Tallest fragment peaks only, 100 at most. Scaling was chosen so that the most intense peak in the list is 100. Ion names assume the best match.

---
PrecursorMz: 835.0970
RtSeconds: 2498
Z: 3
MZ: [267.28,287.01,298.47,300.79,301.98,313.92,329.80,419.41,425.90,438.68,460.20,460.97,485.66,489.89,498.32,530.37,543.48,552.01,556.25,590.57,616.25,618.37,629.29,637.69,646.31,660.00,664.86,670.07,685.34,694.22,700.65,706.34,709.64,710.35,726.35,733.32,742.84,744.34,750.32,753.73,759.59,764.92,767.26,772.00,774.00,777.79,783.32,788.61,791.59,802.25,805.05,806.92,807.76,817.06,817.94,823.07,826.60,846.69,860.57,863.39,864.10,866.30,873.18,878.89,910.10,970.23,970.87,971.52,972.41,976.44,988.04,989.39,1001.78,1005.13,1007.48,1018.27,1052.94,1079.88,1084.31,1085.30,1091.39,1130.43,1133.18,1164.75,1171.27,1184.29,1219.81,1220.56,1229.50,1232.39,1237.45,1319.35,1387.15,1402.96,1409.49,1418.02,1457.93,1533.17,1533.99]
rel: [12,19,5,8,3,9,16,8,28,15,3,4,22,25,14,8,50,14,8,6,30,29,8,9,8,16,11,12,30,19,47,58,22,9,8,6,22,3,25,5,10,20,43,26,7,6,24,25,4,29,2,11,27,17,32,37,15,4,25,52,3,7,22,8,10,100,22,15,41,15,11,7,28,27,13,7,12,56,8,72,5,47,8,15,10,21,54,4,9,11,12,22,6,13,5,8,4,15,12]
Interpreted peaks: y5^2 (287.01), y9^2 (485.66), y10^2 (543.48), b5 (552.01), y6-17 (670.07), b13-18^2 (700.65), y13^2 (706.34), b13^2 (709.64), y7 (744.34), b14^2 (767.26), y15^2 or b15-18^2 (806.92), y16^2 (863.39), y8 (873.18), y9 (970.23), y18^2 (976.44), b9 (1005.13), b20^2 (1079.88), y10 (1085.30), y20^2 (1091.39), b21^2 (1130.43), y11 (1184.29), b12 (1319.35)
Match: SSFDDILLNSKVVDPEGNDITPK
Chance of being right: 99%
PTMs: none; Monoisotopic mass: 2502.2490 Da; Precursor error: +8.1 ppm; Share of listed intensity explained: 40%; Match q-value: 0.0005; Protein's organism: Trichococcus patagoniensis; Precursor neutral mass: 2502.269 Da; Order not shown by the fragments: S1-F3, L8-N9, K11-V12, G17-N18, D19-I20, P22-K23

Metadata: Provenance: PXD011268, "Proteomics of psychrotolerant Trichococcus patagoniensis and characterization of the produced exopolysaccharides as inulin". Organism(s): Trichococcus patagoniensis. For digestion, trypsin was used. Acquisition: CID on LTQ Orbitrap. Expect fragment mass errors of up to 0.5 m/z.